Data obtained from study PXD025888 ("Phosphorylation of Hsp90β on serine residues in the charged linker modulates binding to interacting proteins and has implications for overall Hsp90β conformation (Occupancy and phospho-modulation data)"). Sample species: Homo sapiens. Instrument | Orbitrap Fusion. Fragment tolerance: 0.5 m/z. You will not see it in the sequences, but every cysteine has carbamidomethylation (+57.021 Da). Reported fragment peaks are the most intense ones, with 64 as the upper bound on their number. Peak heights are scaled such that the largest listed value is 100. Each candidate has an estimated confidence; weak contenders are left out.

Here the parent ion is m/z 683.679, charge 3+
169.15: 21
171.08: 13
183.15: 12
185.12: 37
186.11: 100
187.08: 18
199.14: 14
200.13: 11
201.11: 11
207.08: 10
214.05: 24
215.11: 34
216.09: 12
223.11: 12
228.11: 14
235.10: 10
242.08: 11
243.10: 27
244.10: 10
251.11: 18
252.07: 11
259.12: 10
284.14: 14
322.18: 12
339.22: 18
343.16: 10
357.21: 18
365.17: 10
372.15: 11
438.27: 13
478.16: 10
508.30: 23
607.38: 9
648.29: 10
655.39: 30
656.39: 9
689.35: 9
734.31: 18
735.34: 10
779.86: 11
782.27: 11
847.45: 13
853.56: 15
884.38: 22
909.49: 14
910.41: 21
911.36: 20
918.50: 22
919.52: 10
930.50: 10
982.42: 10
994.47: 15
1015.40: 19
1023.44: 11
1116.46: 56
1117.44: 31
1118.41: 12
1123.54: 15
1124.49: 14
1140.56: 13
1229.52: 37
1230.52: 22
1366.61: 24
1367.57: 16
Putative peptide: NVELNIHLTMNDFSVHR[+10.0083] (0.99)
PTMs: a heavy SILAC label on R17
Molecular formula: C82[13C]6H139N23[15N]4O27S
Calculated mass: 2048.0137 Da
Taxon: Homo sapiens
Measured neutral mass: 2048.015 Da
Interpreted peaks:
169.15: 21 [unknown]
171.08: 13 [unknown]
183.15: 12 [unknown]
185.12: 37 [y1]
186.11: 100 [a2]
187.08: 18 [unknown]
199.14: 14 [unknown]
200.13: 11 [unknown]
201.11: 11 [unknown]
207.08: 10 [unknown]
214.05: 24 [b2]
215.11: 34 [unknown]
216.09: 12 [unknown]
223.11: 12 [unknown]
228.11: 14 [unknown]
235.10: 10 [unknown]
242.08: 11 [unknown]
243.10: 27 [unknown]
244.10: 10 [unknown]
251.11: 18 [unknown]
252.07: 11 [unknown]
259.12: 10 [unknown]
284.14: 14 [unknown]
322.18: 12 [y2]
339.22: 18 [unknown]
343.16: 10 [b3]
357.21: 18 [unknown]
365.17: 10 [unknown]
372.15: 11 [unknown]
438.27: 13 [b4-18]
478.16: 10 [unknown]
508.30: 23 [y4 or y8(2+)]
607.38: 9 [unknown]
648.29: 10 [unknown]
655.39: 30 [y5]
656.39: 9 [y5 M+1]
689.35: 9 [unknown]
734.31: 18 [unknown]
735.34: 10 [unknown]
779.86: 11 [unknown]
782.27: 11 [unknown]
847.45: 13 [unknown]
853.56: 15 [unknown]
884.38: 22 [y7]
909.49: 14 [unknown]
910.41: 21 [unknown]
911.36: 20 [unknown]
918.50: 22 [y15(2+)]
919.52: 10 [unknown]
930.50: 10 [unknown]
982.42: 10 [unknown]
994.47: 15 [unknown]
1015.40: 19 [y8]
1023.44: 11 [unknown]
1116.46: 56 [y9]
1117.44: 31 [y9 M+1]
1118.41: 12 [unknown]
1123.54: 15 [unknown]
1124.49: 14 [unknown]
1140.56: 13 [unknown]
1229.52: 37 [y10]
1230.52: 22 [y10 M+1]
1366.61: 24 [y11]
1367.57: 16 [y11 M+1]